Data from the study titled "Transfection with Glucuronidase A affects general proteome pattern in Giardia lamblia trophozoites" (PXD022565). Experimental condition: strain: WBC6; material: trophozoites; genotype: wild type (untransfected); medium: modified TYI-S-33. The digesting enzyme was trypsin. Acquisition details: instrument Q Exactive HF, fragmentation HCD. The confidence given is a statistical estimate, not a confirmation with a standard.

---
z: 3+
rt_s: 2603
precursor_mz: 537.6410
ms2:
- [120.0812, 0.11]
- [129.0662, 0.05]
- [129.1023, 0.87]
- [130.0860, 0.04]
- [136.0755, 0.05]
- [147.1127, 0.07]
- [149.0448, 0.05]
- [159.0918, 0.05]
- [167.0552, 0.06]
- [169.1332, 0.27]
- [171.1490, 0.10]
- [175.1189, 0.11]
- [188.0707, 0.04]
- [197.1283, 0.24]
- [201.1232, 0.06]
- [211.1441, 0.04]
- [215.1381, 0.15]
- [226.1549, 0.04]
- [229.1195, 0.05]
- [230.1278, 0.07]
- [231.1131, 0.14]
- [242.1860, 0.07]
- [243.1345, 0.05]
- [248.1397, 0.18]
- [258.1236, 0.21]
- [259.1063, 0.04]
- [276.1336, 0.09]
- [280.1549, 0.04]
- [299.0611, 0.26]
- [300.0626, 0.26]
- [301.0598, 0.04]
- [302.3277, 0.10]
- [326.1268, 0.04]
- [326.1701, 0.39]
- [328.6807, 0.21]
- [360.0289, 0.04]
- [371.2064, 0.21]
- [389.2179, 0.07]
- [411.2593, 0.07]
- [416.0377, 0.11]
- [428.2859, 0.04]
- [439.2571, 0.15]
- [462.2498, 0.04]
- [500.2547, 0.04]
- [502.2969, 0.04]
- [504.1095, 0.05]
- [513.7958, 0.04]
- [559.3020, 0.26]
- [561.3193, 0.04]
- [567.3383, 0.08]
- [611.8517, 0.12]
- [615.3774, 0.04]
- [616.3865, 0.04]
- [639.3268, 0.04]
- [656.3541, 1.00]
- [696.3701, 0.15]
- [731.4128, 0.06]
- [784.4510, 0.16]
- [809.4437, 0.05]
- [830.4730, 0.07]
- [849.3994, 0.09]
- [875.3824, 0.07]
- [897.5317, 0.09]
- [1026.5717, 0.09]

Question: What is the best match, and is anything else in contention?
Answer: QFIPVEIKPPMVGR - 99%

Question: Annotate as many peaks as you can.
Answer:
175.12: y1
462.25: y4
559.30: y5
280.15: y5++
656.35: y6
328.68: y6++
784.45: y7
897.53: y8
1026.57: y9
513.80: y9++
611.85: y11++
276.13: b2
389.22: b3
639.33: y6-NH3
258.12: b2-H2O
259.11: b2-NH3
371.21: b3-H2O
696.37: b6-H2O
248.14: a2
169.13: int(PV-CO)
197.13: int(PV)
201.12: int(VE-CO)
211.14: int(IP)
215.14: int(EI-CO)
226.15: int(KP)
229.12: int(VE)
242.19: int(IK)
243.13: int(EI)
326.17: int(PVE)
439.26: int(IPVE)
120.08: imm(F)

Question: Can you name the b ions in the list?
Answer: b2 and b3.